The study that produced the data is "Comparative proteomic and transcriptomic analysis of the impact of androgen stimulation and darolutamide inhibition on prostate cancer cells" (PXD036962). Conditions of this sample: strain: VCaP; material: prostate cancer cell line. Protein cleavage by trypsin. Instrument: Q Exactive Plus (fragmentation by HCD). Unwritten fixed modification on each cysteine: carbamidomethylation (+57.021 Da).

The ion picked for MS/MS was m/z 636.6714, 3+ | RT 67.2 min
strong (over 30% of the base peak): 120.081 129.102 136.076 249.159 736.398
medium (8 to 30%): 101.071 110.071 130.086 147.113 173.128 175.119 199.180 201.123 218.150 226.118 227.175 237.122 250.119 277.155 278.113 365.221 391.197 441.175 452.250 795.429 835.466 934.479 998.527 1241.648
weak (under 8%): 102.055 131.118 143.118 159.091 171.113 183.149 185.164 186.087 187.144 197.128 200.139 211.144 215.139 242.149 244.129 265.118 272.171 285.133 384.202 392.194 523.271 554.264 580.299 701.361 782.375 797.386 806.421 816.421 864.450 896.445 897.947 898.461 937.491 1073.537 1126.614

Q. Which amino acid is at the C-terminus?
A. K = lysine.

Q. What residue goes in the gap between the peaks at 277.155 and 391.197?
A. For a gap of 114.042, the match is asparagine (N), with residue mass 114.043.

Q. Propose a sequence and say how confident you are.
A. IYNYLDKYVVGQSFAK [0.99]

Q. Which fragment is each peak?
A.
147.113	y(1)+
218.150	y(2)+
365.221	y(3)+
452.250	y(4)+
580.299	y(5)+
736.398	y(7)+
835.466	y(8)+
998.527	y(9)+
1126.614	y(10)+
1241.648	y(11)+
816.421	y(14)++
897.947	y(15)++
277.155	b(2)+
391.197	b(3)+
554.264	b(4)+
782.375	b(6)+
1073.537	b(8)+
129.102	y(1)-H2O+
130.086	y(1)-NH3+
200.139	y(2)-H2O+
201.123	y(2)-NH3+
249.159	a(2)+
186.087	internal GQ
244.129	internal DK
250.119	internal YN-CO
278.113	internal YN
441.175	internal YNY
101.071	imm Q
120.081	imm F
136.076	imm Y

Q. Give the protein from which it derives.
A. ATP-dependent clpX-like chaperone, mitochondrial (CLPX, O76031), residues 172 to 187.